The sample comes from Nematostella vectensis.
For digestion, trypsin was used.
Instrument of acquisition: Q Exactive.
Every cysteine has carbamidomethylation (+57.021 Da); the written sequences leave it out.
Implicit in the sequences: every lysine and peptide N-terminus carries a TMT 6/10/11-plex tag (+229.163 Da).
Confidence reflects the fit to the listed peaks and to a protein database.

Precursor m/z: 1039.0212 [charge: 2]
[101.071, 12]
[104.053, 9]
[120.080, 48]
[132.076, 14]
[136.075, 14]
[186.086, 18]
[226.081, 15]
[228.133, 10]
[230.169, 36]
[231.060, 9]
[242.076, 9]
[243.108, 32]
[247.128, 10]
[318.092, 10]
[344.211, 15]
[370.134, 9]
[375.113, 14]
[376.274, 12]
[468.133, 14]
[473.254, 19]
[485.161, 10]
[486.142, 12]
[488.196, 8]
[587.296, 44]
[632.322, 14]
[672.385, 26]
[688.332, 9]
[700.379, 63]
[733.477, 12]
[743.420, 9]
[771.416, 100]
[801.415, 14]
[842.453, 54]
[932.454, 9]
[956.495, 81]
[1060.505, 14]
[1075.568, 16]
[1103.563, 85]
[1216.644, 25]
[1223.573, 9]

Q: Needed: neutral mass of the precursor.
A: 2076.028 Da, i.e. (m/z − 1.00728) × 2.

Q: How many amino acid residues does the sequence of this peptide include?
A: Number of residues: 17.

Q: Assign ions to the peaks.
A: 247.128 y2 +DL | 344.211 b1 +N | 473.254 b2 +E | 587.296 b3 +N | 700.379 b4 +L | 771.416 b5 +A | 842.453 b6 +A | 956.495 b7 +N | 1103.563 b8 +F | 1216.644 b9 +L | 488.196 y5-H2O | 672.385 a4 | 743.420 a5 | 1075.568 a8 | 186.086 internal-AN | 228.133 internal-NL | 231.060 internal-DD | 243.108 internal-NQ | 318.092 internal-SDD | 375.113 internal-GSDD | 101.071 immonium Q | 120.080 immonium F | 230.169 whole tag

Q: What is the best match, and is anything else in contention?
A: NENLAANFLLNQGSDDL
Certainty: 0.99
Could also be: n/a

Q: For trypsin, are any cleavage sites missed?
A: Zero.